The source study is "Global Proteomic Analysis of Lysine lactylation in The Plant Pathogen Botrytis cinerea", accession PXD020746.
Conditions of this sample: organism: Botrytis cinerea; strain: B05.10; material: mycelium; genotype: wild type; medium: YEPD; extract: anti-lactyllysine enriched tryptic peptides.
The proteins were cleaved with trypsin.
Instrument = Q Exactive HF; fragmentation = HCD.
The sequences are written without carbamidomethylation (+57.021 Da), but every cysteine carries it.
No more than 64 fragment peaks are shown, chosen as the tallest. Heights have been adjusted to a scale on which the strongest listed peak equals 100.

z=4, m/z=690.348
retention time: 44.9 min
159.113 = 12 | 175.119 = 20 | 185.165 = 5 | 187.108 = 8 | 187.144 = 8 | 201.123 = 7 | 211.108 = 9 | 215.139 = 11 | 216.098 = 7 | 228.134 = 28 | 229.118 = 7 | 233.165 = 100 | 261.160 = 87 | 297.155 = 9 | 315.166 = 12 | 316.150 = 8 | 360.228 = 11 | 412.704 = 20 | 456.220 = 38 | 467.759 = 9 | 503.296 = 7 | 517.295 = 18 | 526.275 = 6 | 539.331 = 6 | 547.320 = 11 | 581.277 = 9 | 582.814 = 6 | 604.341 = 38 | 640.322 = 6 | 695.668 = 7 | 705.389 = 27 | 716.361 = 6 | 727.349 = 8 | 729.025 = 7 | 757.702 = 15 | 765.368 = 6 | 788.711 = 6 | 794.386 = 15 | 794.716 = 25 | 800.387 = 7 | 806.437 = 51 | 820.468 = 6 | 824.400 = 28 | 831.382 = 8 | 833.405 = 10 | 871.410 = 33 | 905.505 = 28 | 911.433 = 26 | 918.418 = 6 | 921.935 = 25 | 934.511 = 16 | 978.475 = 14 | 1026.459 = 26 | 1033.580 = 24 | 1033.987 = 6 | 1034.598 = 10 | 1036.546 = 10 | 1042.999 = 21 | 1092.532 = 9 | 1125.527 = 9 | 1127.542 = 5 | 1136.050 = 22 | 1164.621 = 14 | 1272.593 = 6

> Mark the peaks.
a2 233.165, b2 261.160, y8^2 456.220, y15^2 871.410, y7 824.400, internal VQ 228.134, y9 1026.459, y8 911.433, y16^2 921.935, y20^2 1136.050, y18^2 1042.999, y1 175.119, y7^2 412.704, y20^3 757.702, y17^2 978.475, internal VQS 315.166, internal SV-CO 159.113, b3 360.228, y22^3 833.405, y15^3 581.277, internal VE-H2O 211.108, y19^2 1092.532, internal VQS-H2O 297.155, y10 1125.527, internal SVE 316.150, internal SV 187.108, y6 727.349, internal VE 229.118, y18^3 695.668, internal QS 216.098, internal VE-CO 201.123, y21^3 800.387, y4 526.275, y13^2 765.368, internal PDKEFV 716.361, y5 640.322, y11 1272.593, y18-H2O^2 1033.987, y20-NH3^2 1127.542

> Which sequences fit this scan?
  FLVQSVEITPDKEFVDSPSNHVDR - 99%
Probably mixed in: TLGQHLGINVMVTTGGTTLR (3+), giving b2 215.139, y5 547.320, y6 604.341, y7 705.389, y8 806.437, b8 820.468, y9 905.505, b9 934.511, b10 1033.580, y10 1036.546, b11 1164.621